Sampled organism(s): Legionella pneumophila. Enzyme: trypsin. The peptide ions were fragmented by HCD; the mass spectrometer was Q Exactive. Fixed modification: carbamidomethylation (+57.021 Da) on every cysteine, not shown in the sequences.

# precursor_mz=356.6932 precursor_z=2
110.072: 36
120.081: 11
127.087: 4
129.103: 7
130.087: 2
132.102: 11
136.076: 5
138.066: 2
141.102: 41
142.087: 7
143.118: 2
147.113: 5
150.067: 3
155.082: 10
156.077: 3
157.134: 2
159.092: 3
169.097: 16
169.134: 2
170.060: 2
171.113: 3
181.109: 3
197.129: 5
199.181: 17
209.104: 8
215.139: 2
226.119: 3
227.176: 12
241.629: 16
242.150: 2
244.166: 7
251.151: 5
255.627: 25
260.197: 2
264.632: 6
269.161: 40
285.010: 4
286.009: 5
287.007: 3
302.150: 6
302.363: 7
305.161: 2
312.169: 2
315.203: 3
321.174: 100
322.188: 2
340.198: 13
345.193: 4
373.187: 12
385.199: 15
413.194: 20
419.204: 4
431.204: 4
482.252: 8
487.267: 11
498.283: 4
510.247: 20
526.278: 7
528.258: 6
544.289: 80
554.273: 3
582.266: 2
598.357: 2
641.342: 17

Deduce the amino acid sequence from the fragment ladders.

Given a precursor m/z of 356.6932 and a charge of 2+, the neutral mass equals 711.372 Da.

The y ladder begins at 19.018 (water plus a proton) and is read from the C-terminus:
y1 132.102: +113.084 = L/I
y2 269.161: +137.059 = H
y3 340.198: +71.037 = A
y4 487.267: +147.069 = F
y5 544.289: +57.022 = G
y6 641.342: +97.053 = P
Remaining mass between the last y ion and MH+: 71.04 = A

b series (read from the N-terminus; start 1.007, a proton):
b2 169.097: +168.090 = maybe A + P; order not shown
b3 226.119: +57.022 = G
b4 373.187: +147.068 = F
Beyond the last b ion, up to the whole peptide (MH+, less water): 321.18 = residues not identified by this step

The peptide matched here is APGFAHL; its mass is calculated as 711.370 Da. The ladders do not distinguish L from I.

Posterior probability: 99%
Peak identities:
m/z 110.07: imm H
m/z 120.08: imm F
m/z 127.09: int. PG-28
m/z 132.10: y1
m/z 141.10: a2
m/z 155.08: int. PG
m/z 169.10: b2
m/z 181.11: int. AH-28
m/z 209.10: int. AH
m/z 226.12: b3
m/z 251.15: y2-18
m/z 269.16: y2
m/z 302.15: int. PGF
m/z 321.17: y6(2+)
m/z 322.19: y3-18
m/z 340.20: y3
m/z 345.19: a4
m/z 373.19: b4
m/z 413.19: int. GFAH
m/z 487.27: y4
m/z 510.25: int. PGFAH
m/z 544.29: y5
m/z 641.34: y6